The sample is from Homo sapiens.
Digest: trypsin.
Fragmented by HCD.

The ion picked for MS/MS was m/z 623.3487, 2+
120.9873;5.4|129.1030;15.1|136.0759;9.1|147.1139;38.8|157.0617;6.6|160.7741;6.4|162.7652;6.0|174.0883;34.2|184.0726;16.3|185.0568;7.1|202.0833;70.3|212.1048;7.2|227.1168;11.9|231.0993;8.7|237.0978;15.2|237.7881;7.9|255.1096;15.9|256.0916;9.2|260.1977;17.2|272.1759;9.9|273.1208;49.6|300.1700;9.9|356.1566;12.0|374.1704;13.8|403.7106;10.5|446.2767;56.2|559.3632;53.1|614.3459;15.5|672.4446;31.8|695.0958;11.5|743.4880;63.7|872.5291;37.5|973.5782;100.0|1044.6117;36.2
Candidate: NSATEALLWLK
Chance of being right: 99%
PTMs: none
Formula: C57H92N14O17
Precursor error: +5.1 ppm
Matched intensity: 88%
Assignments: y1 +K = 147.1139, y2 +L = 260.1977, y3 +W = 446.2767, y4 +L = 559.3632, y5 +L = 672.4446, y6 +A = 743.4880, y7 +E = 872.5291, y8 +T = 973.5782, y9 +A = 1044.6117, b2 +NS = 202.0833, b3 +A = 273.1208, b4 +T = 374.1704, y1-H2O = 129.1030, b2-H2O = 184.0726, b2-NH3 = 185.0568, b3-H2O = 255.1096, b3-NH3 = 256.0916, b4-H2O = 356.1566, a2 = 174.0883, precursor-H2O++ = 614.3459, internal TE = 231.0993, internal LW-CO = 272.1759, internal LW = 300.1700